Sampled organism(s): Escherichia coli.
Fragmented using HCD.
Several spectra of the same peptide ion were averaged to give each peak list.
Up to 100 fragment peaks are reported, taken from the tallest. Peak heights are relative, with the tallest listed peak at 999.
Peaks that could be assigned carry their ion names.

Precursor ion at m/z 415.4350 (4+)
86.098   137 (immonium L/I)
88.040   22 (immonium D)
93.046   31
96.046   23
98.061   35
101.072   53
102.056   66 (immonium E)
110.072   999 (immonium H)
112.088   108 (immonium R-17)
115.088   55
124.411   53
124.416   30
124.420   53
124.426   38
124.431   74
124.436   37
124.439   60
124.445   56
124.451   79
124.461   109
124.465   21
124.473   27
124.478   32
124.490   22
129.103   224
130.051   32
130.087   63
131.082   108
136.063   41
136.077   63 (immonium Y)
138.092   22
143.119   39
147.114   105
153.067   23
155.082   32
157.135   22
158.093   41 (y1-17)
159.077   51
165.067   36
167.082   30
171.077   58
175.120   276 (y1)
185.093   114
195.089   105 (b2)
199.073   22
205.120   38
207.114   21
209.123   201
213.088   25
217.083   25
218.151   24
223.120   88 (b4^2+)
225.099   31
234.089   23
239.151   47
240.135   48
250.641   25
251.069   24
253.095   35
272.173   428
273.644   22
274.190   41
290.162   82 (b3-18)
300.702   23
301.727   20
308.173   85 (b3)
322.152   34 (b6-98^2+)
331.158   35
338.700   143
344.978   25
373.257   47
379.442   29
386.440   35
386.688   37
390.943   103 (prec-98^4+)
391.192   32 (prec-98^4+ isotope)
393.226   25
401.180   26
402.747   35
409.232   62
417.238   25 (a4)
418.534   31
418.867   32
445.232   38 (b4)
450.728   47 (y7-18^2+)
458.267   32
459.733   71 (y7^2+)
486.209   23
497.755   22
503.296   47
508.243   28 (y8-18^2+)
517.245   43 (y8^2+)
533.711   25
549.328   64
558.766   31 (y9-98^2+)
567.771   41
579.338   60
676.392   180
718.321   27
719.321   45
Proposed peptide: HGLHT(ph)DASHRYER - 55% or HGLHTDAS(ph)HRYER - 40%
The doubt is over which residue is modified.
From protein: Phenylalanine--tRNA ligase beta subunit (pheT, P07395)
Protein's organism: Escherichia coli